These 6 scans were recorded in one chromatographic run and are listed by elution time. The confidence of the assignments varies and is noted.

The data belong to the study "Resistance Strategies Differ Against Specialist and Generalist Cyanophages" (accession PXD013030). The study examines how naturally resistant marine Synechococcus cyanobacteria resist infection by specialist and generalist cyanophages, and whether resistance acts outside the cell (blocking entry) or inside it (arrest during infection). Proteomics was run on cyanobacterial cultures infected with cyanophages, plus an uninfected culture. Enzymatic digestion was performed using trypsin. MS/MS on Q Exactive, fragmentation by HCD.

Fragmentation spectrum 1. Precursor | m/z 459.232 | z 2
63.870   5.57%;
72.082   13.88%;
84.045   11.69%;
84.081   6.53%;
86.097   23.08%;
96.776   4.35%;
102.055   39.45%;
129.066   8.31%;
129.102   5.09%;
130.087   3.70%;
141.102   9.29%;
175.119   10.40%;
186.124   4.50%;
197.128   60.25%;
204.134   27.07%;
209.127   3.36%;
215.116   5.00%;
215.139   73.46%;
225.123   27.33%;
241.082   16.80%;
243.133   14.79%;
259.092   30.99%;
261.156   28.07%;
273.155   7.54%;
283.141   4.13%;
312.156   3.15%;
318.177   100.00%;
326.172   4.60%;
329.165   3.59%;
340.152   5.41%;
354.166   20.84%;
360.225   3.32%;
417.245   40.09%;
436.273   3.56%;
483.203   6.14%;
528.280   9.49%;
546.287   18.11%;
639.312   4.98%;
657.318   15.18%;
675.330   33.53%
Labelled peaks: none
Leading candidate: none found

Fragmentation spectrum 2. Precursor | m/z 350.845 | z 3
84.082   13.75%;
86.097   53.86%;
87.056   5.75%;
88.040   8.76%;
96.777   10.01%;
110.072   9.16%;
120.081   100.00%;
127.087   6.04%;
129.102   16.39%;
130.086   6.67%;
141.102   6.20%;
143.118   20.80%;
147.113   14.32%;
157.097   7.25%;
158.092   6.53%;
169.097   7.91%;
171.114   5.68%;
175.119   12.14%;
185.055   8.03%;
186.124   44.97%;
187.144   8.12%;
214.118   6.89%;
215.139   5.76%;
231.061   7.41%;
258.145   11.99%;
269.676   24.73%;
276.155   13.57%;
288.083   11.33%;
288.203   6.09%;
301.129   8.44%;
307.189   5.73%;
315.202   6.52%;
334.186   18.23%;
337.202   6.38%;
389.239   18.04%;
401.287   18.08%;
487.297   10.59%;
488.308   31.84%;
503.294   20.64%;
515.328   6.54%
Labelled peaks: 84.082 [imm K-NH3], 86.097 [imm L/I], 87.056 [imm N], 88.040 [imm D], 120.081 [imm F], 129.102 [y1-H2O], 130.086 [y1-NH3], 147.113 [y1], 288.083 [DDG internal], 315.202 [y2-NH3], 337.202 [y6++], 503.294 [y4]
Leading candidate: FDDGLGNK(cam)K [low]

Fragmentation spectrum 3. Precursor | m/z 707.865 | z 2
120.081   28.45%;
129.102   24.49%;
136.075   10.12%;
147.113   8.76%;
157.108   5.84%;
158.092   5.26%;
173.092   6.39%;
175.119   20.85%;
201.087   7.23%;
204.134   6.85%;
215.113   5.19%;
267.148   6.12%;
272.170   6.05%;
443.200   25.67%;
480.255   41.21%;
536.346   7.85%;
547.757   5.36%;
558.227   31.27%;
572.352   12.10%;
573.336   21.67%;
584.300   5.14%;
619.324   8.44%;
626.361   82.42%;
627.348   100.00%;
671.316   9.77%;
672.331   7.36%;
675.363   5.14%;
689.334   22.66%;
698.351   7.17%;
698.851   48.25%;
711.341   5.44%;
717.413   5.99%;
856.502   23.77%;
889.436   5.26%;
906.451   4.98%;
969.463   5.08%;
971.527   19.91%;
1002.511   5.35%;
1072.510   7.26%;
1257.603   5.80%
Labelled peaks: 157.108 [y1-H2O], 158.092 [y1-NH3], 175.119 [y1], 215.113 [y2-NH3], 443.200 [b4], 558.227 [b5], 698.351 [p-H2O++], 698.851 [p-NH3++], 856.502 [y9], 971.527 [y10]
Leading candidate: RGNDDQALVGGVGR at M+1 [high]

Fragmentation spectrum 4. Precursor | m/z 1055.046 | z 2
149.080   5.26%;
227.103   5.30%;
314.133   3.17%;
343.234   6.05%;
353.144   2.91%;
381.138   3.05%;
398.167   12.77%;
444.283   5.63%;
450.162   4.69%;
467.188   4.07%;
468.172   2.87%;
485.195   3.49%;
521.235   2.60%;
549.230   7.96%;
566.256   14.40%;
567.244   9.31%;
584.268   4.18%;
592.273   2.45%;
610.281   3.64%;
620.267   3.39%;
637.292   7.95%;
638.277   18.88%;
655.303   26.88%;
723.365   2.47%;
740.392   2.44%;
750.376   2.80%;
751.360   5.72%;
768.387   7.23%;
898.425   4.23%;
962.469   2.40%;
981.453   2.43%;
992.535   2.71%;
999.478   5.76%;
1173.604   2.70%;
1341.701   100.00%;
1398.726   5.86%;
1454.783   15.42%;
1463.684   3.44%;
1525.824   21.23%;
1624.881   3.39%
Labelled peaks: none
Leading candidate: unassigned

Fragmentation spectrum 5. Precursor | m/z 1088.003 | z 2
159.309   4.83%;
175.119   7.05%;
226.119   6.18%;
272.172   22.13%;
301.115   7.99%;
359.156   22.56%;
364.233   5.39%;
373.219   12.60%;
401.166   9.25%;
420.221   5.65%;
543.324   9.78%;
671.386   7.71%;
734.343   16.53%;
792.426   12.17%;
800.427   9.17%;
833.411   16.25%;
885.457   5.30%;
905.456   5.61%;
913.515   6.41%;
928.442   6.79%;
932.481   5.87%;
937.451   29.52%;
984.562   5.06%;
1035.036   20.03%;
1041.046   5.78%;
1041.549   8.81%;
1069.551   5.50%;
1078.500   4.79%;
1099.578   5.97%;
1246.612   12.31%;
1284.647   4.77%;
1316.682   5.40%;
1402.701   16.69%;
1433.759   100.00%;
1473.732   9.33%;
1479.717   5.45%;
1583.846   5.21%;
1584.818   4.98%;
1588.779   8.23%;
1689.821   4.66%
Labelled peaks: 175.119 [y1], 272.172 [y2], 301.115 [b3], 373.219 [y3], 401.166 [PSTD internal], 543.324 [y5], 671.386 [y6], 800.427 [y7], 905.456 [y18-CH4SO++], 913.515 [y8], 928.442 [y18-H2O++], 937.451 [y18++], 984.562 [y9], 1078.500 [p-H2O++], 1099.578 [y10], 1246.612 [y11], 1402.701 [y13], 1473.732 [y14], 1588.779 [y15], 1689.821 [y16]
Leading candidate: GDQPSTDAGVM(ox)DALEQGLTPR at M+1 [very high]

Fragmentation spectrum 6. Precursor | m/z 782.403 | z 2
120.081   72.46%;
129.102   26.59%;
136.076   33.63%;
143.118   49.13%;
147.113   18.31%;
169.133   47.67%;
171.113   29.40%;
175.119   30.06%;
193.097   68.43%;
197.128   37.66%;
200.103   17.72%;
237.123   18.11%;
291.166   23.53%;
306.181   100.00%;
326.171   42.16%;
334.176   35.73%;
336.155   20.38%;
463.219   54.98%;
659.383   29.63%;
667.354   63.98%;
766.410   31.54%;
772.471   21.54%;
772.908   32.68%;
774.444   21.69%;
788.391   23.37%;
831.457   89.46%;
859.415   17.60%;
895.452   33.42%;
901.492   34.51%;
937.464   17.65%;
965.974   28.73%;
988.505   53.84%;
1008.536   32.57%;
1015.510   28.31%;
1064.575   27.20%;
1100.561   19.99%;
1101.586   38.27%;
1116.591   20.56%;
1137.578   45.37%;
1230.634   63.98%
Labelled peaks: 136.076 [imm Y], 175.119 [y1], 193.097 [a1], 306.181 [a2], 334.176 [b2], 463.219 [b3], 788.391 [y6], 988.505 [y8], 1015.510 [b8-H2O], 1101.586 [y9], 1230.634 [y10]
Leading candidate: (cam)-YLELSLEQVEQR [very low]